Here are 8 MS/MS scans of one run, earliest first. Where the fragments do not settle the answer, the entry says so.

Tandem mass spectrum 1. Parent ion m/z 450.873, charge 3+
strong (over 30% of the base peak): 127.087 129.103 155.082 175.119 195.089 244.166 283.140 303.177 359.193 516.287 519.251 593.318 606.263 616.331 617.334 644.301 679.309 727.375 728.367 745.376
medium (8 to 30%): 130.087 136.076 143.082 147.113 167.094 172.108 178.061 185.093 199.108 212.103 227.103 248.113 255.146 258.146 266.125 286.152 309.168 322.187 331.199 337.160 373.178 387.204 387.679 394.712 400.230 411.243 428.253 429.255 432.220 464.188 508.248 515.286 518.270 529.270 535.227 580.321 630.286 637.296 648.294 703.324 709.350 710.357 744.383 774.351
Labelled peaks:
143.08 b2+
172.11 a3+
175.12 y1+
266.13 internal-AGH
286.15 y2-NH3+
303.18 y2+
309.17 a4+
337.16 b4+
373.18 y6++
432.22 y3+
519.25 y4+
606.26 b7+
630.29 y5-H2O+
648.29 y5+
Proposed sequence: AAGHPGDPESQ[+0.9840]QR
Probability: 0.95
Taxon: Homo sapiens

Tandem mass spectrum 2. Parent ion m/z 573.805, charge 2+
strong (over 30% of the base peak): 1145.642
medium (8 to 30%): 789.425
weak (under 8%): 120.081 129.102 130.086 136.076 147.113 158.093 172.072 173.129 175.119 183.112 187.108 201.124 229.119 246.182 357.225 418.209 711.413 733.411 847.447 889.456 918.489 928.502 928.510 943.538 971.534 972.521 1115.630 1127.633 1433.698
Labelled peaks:
129.10 y1-H2O+
130.09 y1-NH3+
147.11 y1+
201.12 a2+
229.12 b2+
246.18 y2+
733.41 y7+
847.45 y8+
918.49 y9+
Proposed sequence: EVANSTAN[+0.9840]LVK
Probability: 0.80
Competing matches: something unlisted (prob. 0.20)

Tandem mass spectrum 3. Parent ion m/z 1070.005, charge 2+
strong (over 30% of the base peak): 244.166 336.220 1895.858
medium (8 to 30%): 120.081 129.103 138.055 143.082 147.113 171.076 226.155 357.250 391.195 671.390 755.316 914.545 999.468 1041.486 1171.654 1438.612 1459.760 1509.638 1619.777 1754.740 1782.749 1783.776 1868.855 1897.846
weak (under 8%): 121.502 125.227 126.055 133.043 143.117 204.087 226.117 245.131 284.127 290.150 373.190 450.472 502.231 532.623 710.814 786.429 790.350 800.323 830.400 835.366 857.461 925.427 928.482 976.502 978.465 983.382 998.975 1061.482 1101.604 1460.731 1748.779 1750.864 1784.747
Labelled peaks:
120.08 Imm-F
129.10 y1-H2O+
133.04 Imm-C(cam)
143.08 b2+
147.11 y1+
226.16 y2-H2O+
244.17 y2+
290.15 b3+
357.25 y3+
373.19 b4-H2O+
391.20 b4+
502.23 b5-H2O+
710.81 b13-H2O++
755.32 b14++
914.55 y8+
925.43 y16++
998.98 y17++
999.47 y17++ M+1
1061.48 prec-NH3++
1171.65 y11+
1438.61 b13+
1459.76 y13+
1509.64 b14+
1619.78 y14+
1748.78 y15+
1782.75 b16+
1895.86 b17+
Proposed sequence: AAFTEC[+57.0215]C[+57.0215]QAADK[+14.0157]AAC[+57.0215]LLPK
Probability: 0.85
Competing matches: something unlisted (prob. 0.15)
Taxon: Homo sapiens

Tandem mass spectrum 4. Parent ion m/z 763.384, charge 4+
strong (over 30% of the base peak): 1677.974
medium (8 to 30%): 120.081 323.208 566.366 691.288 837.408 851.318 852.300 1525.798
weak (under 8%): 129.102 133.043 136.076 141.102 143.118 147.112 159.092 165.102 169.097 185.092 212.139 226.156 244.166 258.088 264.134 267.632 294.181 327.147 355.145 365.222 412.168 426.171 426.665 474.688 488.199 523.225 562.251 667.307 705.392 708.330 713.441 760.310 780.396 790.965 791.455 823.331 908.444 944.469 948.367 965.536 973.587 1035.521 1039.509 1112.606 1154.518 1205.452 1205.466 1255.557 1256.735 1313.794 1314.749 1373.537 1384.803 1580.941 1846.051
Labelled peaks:
120.08 Imm-F
129.10 y1-H2O+
133.04 Imm-C(cam)
141.10 internal-PA-CO
147.11 y1+
169.10 internal-PA
185.09 internal-PS
226.16 y2-H2O+
244.17 y2+
294.18 internal-PPV
323.21 internal-PPK
355.15 internal-C[+57.0215]PP
426.17 b6++
474.69 b7++
523.23 b8++
562.25 b4+
566.37 y5+
691.29 b5+
713.44 y6+
790.97 y15++
823.33 a6+
851.32 b6+
948.37 b7+
973.59 y8+
1205.45 b9+
1256.74 y11+
1373.54 b11+
1384.80 y13+
1580.94 y15+
1677.97 y16+
1846.05 y18+
Proposed sequence: KC[+71.0371]C[+57.0215]VEC[+57.0215]PPC[+57.0215]PAPPVAGPSVFLFPPKPK
Probability: 0.75
Competing matches: something unlisted (prob. 0.25)

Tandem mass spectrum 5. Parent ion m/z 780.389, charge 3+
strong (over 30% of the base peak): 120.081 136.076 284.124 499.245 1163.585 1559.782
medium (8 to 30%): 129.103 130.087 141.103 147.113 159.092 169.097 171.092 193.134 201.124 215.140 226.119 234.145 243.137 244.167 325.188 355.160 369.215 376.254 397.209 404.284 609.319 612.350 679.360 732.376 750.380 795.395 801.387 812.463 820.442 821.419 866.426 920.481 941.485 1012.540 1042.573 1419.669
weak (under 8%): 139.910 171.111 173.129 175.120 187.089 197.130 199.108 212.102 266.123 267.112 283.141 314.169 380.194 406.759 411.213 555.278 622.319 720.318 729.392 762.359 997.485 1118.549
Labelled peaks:
129.10 y1-H2O+
130.09 y1-NH3+
136.08 Imm-Y
147.11 y1+
234.15 y2+
267.11 b2+
380.19 b3+
411.21 b7++
612.35 y5+
622.32 b5+
732.38 b6-H2O+
750.38 b6+
795.40 y14++
812.46 y7+
821.42 b7+
920.48 b8+
1012.54 y9+
1419.67 y12+
Proposed sequence: HQ[+0.9840]ILEQAVEDYAETVHQLSK
Probability: 0.98
Taxon: Homo sapiens

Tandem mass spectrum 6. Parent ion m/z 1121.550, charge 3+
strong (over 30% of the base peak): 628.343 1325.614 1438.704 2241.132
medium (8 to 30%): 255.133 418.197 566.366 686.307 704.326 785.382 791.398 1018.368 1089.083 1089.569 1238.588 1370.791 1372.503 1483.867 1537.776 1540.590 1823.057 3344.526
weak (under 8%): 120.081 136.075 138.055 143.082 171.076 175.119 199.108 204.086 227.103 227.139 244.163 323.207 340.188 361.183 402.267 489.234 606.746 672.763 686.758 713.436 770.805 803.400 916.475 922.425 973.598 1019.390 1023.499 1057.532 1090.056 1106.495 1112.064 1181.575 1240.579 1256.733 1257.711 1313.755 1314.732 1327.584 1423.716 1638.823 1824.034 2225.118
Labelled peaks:
120.08 Imm-F
227.14 y2-NH3+
244.16 y2+
323.21 internal-PPK
340.19 internal-PEL
566.37 y5+
606.75 b10++
686.76 b11++
713.44 y6+
770.81 b13++
973.60 y8+
1018.37 b8+
1256.73 y11+
1313.76 y12+
1325.61 b24++
1370.79 y13+
1372.50 b11+
1483.87 y14+
1540.59 b13+
1823.06 y17+
Proposed sequence: [+27.9949]-SC[+57.0215]DKTHTC[+57.0215]PPC[+57.0215]PAPELLGGPSVFLFPPKPK
Probability: 0.15
Competing matches: S[+27.9949]C[+57.0215]DKTHTC[+57.0215]PPC[+57.0215]PAPELLGGPSVFLFPPKPK (prob. 0.10); SC[+57.0215]DK[+27.9949]THTC[+57.0215]PPC[+57.0215]PAPELLGGPSVFLFPPKPK (prob. 0.10); something unlisted (prob. 0.65)

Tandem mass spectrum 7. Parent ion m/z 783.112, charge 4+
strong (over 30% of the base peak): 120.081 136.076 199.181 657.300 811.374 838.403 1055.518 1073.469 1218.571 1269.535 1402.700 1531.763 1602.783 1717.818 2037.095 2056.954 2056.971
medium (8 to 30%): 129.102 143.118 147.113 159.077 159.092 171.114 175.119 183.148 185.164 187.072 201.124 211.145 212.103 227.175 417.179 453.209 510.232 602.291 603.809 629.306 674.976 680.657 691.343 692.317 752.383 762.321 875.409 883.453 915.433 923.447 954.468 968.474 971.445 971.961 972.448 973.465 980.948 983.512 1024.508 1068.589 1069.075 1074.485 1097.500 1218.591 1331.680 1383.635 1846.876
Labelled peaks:
120.08 Imm-F
129.10 y1-H2O+
136.08 Imm-Y
147.11 y1+
159.08 internal-DA-CO
187.07 internal-DA
201.12 internal-SI
212.10 internal-PN
417.18 internal-DFPG
453.21 internal-SIHD
510.23 b5+
629.31 a6+
657.30 b6+
752.38 y7+
811.37 b8+
923.45 y17++
954.47 y9+
971.45 y18-H2O++
971.96 y18-NH3++
1055.52 y10+
1073.47 b10+
1218.59 y11+
1331.68 y12+
1402.70 y13+
1531.76 y14+
1602.78 y15+
1717.82 y16+
2056.97 y19+
Proposed sequence: GSIHDFPGFDPNQDAEALYTAMK[+14.0157]GFGSDK
Probability: 0.70
Competing matches: GSIHDFPGFDPNQDAEALYTAMKGFGSD[+14.0157]K (prob. 0.15); something unlisted (prob. 0.15)
Taxon: Homo sapiens

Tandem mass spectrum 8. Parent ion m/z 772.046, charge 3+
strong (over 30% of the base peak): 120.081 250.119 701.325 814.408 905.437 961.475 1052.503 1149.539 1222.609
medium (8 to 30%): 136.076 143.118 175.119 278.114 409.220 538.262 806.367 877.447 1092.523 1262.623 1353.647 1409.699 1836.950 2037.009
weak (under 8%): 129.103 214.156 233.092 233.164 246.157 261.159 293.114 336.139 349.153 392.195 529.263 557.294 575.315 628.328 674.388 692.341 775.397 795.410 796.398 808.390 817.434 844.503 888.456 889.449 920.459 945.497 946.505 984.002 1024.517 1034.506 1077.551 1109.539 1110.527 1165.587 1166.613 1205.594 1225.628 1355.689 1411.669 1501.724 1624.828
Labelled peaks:
120.08 Imm-F
136.08 Imm-Y
175.12 y1+
214.16 internal-AK[+14.0157]
233.16 internal-FL-CO
246.16 y2+
250.12 a2+
261.16 internal-FL
278.11 b2+
293.11 internal-YE
336.14 internal-GMF
349.15 b3+
392.20 y3-NH3+
409.22 y3+
538.26 y4+
701.33 y5+
796.40 y6-H2O+
806.37 b7+
814.41 y6+
905.44 b8+
961.48 y7+
1052.50 b9+
1092.52 y8+
1149.54 y9+
1165.59 b10+
1205.59 b11-NH3+
1222.61 b11+
1262.62 y10+
1353.65 b12+
1409.70 y11+
1836.95 y15+
2037.01 y17+
Proposed sequence: NYAEAK[+14.0157]DVFLGMFLYEYAR
Probability: 0.65
Competing matches: NYAEAKD[+14.0157]VFLGMFLYEYAR (prob. 0.15); NYAE[+14.0157]AKDVFLGMFLYEYAR (prob. 0.10)
Taxon: Homo sapiens

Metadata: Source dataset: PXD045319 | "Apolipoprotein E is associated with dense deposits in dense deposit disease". This sample is of Homo sapiens origin. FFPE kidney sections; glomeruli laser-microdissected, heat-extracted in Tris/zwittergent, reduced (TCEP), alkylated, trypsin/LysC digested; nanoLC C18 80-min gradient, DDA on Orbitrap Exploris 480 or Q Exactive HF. The sample: material: laser-microdissected glomeruli (FFPE kidney biopsy). Digestion of the proteins employed trypsin.